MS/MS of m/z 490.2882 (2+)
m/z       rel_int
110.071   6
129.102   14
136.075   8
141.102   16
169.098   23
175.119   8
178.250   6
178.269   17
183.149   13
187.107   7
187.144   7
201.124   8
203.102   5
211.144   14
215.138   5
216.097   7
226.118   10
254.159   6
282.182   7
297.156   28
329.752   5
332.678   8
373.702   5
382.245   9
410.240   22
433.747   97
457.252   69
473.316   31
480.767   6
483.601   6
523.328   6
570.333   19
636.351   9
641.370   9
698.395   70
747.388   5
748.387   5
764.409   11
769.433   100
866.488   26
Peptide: IPAGAIPQGR 0.99
Calculated mass: 978.5611 Da
Error: +0.8 ppm
Share of listed intensity explained: 75%
Protein's organism: Homo sapiens
Observed mass: 978.562 Da
Order not fixed by the main ion series: P7-G9
Marked peaks: 175.119 y1, 457.252 y4, 570.333 y5, 641.370 y6, 698.395 y7, 769.433 y8, 866.488 y9, 433.747 y9^2+, 211.144 b2, 282.182 b3, 410.240 b5, 523.328 b6, 183.149 a2, 382.245 a5, 141.102 int. PA-28, 169.098 int. PA, 226.118 int. PQ, 297.156 int. PAGA

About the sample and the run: Derived from Homo sapiens. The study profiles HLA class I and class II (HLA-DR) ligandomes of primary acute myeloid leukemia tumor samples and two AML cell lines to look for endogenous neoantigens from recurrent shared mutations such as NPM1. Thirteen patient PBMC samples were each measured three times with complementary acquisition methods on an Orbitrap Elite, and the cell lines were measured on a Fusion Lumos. Recorded for this sample: clinical group: acute myeloid leukemia; extract: HLA-bound peptides (immunoprecipitation). No protease was added before measurement. The technique used to fragment the peptides was HCD.